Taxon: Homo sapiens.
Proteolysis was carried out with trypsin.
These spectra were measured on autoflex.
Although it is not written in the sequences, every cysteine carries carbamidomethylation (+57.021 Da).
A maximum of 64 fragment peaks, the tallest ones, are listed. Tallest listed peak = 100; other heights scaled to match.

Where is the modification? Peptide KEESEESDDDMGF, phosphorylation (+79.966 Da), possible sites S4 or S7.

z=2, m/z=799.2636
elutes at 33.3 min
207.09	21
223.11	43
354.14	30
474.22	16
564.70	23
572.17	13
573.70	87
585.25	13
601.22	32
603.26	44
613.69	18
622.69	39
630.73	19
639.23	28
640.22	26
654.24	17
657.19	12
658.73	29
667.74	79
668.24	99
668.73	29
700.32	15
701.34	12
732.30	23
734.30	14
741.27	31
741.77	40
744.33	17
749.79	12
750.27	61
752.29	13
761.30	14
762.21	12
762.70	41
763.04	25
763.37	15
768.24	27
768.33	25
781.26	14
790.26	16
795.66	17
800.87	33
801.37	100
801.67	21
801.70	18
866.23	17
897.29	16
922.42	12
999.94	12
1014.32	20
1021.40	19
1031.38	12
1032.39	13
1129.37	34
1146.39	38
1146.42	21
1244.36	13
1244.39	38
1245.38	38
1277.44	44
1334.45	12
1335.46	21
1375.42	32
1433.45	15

b5 at 603.26, b6 at 732.30 and y7 at 866.23: consistent with S7, not with S4. S7 is the site: KEESEES[Phospho]DDDMGF.

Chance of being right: 99%
Assignments:
m/z 223.11: y2
m/z 866.23: y7
m/z 474.22: b4
m/z 603.26: b5
m/z 732.30: b6
m/z 1014.32: b8
m/z 1129.37: b9
m/z 1244.39: b10
m/z 622.69: b10++
m/z 1375.42: b11
m/z 768.24: y7-H3PO4
m/z 897.29: y8-H3PO4
m/z 585.25: b5-H2O
m/z 1031.38: b9-H3PO4
m/z 1146.39: b10-H3PO4
m/z 573.70: b10-H3PO4++
m/z 613.69: b10-H2O++
m/z 1277.44: b11-H3PO4
m/z 639.23: b11-H3PO4++
m/z 1334.45: b12-H3PO4
m/z 667.74: b12-H3PO4++
m/z 750.27: parent-H3PO4++
m/z 790.26: parent-H2O++
m/z 668.24: b12-H3PO4++ M+1